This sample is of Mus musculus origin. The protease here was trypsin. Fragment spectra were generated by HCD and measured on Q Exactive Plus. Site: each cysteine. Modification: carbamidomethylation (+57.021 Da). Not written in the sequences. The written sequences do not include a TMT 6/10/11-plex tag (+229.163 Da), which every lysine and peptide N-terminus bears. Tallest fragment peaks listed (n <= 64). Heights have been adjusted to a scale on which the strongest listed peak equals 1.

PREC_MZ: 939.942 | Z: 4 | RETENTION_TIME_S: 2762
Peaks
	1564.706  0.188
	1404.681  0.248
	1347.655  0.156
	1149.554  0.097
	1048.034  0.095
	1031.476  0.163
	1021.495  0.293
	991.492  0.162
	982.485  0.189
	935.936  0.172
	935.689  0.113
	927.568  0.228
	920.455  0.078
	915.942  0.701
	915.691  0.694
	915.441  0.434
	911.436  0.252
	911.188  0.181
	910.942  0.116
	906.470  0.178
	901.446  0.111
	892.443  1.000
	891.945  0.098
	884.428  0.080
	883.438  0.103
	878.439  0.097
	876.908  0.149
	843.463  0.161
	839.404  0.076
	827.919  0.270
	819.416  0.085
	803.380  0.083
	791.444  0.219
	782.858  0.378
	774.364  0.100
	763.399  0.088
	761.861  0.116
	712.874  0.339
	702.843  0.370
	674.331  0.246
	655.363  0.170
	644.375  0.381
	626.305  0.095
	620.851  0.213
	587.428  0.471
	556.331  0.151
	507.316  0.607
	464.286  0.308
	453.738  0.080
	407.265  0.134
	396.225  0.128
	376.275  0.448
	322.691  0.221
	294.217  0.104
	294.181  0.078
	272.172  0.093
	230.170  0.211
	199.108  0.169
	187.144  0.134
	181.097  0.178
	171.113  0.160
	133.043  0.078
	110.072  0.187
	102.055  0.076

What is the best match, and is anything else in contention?
KPENPSES[Phospho]DTEEPTICGPTQDDFHMK - good

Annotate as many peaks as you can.
- b12-H3PO4^2, 892.443
- prec-H3PO4^4 13C2, 915.942
- prec-H3PO4^4 13C, 915.691
- y2, 507.316
- b1, 587.428
- y1, 376.275
- prec-H3PO4^4, 915.441
- y3, 644.375
- y11^2, 782.858
- y10^2, 702.843
- b9-H3PO4^2, 712.874
- b4^2, 464.286
- y6, 1021.495
- b11-H3PO4^2, 827.919
- y10, 1404.681
- y9^2, 674.331
- b4, 927.568
- y3^2, 322.691
- y4, 791.444
- b7^2, 620.851
- cleaved tag, 230.170
- y11, 1564.706
- imm. H, 110.072
- y5, 906.470
- int PT-H2O, 181.097
- prec-NH3^4 13C, 935.936
- b8-H3PO4^2, 655.363
- int PT, 199.108
- b14-H2O^2, 1031.476
- b14-H3PO4^2, 991.492
- int PT-CO, 171.113
- y9, 1347.655
- b6^2, 556.331
- b11^2, 876.908
- b3^2, 407.265
- y4^2, 396.225
- b9^2, 761.861
- prec-NH3^4, 935.689
- b1^2, 294.217
- y7, 1149.554
- b15-H3PO4^2, 1048.034
- b10-H3PO4^2, 763.399
- b10-H2O^2, 803.380
- y5^2, 453.738
- imm. C(cam), 133.043
- y12^2, 839.404
- imm. E, 102.055

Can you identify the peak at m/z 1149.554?
The peak at m/z 1149.554 is the ion y7, which here means the last 7 residues (QDDFHMK), charge 1+.

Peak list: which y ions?
y1, y2, y3, y4, y5, y6, y7, y9, y10, y11 and y12.

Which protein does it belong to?
Protein SAAL1 (Saal1, Q9D2C2), residues 369 to 394.

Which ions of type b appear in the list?
b1, b3, b4, b6, b7, b9 and b11.